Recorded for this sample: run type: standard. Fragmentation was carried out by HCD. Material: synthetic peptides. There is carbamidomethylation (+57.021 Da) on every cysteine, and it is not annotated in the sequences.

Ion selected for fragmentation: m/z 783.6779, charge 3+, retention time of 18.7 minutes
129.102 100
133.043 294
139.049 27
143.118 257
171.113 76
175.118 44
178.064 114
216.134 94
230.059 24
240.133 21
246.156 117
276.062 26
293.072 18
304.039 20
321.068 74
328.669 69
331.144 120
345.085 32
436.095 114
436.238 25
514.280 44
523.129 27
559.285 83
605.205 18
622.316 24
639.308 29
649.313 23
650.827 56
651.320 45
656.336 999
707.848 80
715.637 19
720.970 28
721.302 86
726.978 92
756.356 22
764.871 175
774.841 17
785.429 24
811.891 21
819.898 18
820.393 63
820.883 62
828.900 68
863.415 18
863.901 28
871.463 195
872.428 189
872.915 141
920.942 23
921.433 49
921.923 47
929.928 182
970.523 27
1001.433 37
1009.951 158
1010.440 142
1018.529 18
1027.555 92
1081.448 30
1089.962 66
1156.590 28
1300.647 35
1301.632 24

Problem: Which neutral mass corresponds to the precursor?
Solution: 2348.012 Da, where the mass equals 3 times (m/z − 1.00728).

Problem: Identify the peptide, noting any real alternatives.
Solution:
1) GICCDSQNNGSEGVSKPPSEAR, firm, 99%

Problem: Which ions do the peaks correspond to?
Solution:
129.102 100 unassigned
133.043 294 Imm-C(cam)
139.049 27 unassigned
143.118 257 a2
171.113 76 b2
175.118 44 y1
178.064 114 unassigned
216.134 94 internal SK
230.059 24 unassigned
240.133 21 unassigned
246.156 117 y2
276.062 26 internal CD
293.072 18 internal CC-CO
304.039 20 unassigned
321.068 74 internal CC
328.669 69 y6^2+
331.144 120 b3
345.085 32 unassigned
436.095 114 internal CCD
436.238 25 y8^2+
514.280 44 y10^2+
523.129 27 internal CCDS
559.285 83 y5
605.205 18 unassigned
622.316 24 y12^2+
639.308 29 y6-NH3
649.313 23 unassigned
650.827 56 y13^2+
651.320 45 unassigned
656.336 999 y6
707.848 80 y14^2+
715.637 19 unassigned
720.970 28 unassigned
721.302 86 unassigned
726.978 92 y20^3+
756.356 22 y15-NH3^2+
764.871 175 y15^2+
774.841 17 unassigned
785.429 24 unassigned
811.891 21 unassigned
819.898 18 y16-H2O^2+
820.393 63 y16-NH3^2+
820.883 62 unassigned
828.900 68 y16^2+
863.415 18 y17-H2O^2+
863.901 28 y17-NH3^2+
871.463 195 y8
872.428 189 unassigned
872.915 141 unassigned
920.942 23 unassigned
921.433 49 unassigned
921.923 47 unassigned
929.928 182 y18^2+
970.523 27 y9
1001.433 37 y19-NH3^2+
1009.951 158 y19^2+
1010.440 142 unassigned
1018.529 18 unassigned
1027.555 92 y10
1081.448 30 y20-NH3^2+
1089.962 66 y20^2+
1156.590 28 y11
1300.647 35 y13
1301.632 24 unassigned